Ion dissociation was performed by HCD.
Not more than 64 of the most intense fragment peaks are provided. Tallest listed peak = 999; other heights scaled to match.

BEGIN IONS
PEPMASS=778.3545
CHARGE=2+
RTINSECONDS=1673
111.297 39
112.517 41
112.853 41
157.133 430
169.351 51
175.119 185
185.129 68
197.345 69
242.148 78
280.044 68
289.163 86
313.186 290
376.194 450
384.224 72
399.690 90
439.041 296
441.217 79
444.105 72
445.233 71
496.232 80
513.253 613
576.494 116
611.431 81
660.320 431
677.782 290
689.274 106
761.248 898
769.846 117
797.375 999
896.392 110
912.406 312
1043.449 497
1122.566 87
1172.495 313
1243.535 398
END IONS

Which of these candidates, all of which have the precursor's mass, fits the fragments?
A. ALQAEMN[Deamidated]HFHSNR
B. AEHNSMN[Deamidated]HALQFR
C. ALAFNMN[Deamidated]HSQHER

ALQAEMN[Deamidated]HFHSNR, listed as A. Totals of matched b and y ions: 13 for A, 1 for B and 3 for C.

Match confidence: confident, 99%
Ion assignments: a2 at 157.133 | y1 at 175.119 | b2 at 185.129 | LQ internal at 242.148 | y2 at 289.163 | b3 at 313.186 | y3 at 376.194 | b4 at 384.224 | y4 at 513.253 | y5 at 660.320 | y11-NH3++ at 677.782 | parent-NH3++ at 769.846 | y6 at 797.375 | b8 at 896.392 | y7 at 912.406 | y9 at 1172.495 | y10 at 1243.535